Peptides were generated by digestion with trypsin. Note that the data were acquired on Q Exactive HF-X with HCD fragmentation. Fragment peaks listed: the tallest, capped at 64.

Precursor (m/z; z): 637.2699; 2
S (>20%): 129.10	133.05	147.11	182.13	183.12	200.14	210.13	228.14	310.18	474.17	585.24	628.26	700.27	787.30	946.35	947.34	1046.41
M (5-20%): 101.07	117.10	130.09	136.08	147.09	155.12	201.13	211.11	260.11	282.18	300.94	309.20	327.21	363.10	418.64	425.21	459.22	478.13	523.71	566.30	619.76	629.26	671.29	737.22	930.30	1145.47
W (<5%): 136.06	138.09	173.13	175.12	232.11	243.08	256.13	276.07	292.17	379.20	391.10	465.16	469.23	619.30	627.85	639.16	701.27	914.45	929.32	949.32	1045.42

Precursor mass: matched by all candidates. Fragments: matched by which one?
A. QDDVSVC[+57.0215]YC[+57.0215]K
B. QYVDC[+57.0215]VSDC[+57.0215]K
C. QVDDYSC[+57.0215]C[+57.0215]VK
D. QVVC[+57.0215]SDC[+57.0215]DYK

Option D: QVVC[+57.0215]SDC[+57.0215]DYK. Matches among the b and y ions: 2 for A, 2 for B, 5 for C and 13 for D.

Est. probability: 99%
Assigned peaks: y1 = 147.11; y2 = 310.18; y3 = 425.21; y4 = 585.24; y5 = 700.27; y6 = 787.30; y7 = 947.34; y7++ = 474.17; y8 = 1046.41; y8++ = 523.71; y9 = 1145.47; b2 = 228.14; b3 = 327.21; y1-H2O = 129.10; y1-NH3 = 130.09; y2-H2O = 292.17; y7-H2O = 929.32; y7-NH3 = 930.30; b2-H2O = 210.13; b2-NH3 = 211.11; b3-H2O = 309.20; b4-H2O = 469.23; b6-H2O = 671.29; b8-H2O = 946.35; a1 = 101.07; a2 = 200.14; precursor-H2O++ = 628.26; int(VC[+57.0215]-CO) = 232.11; int(VC[+57.0215]) = 260.11; int(DC[+57.0215]) = 276.07; int(DC[+57.0215]D) = 391.10; int(SDC[+57.0215]D) = 478.13; immonium C(cam) = 133.05; immonium Y = 136.08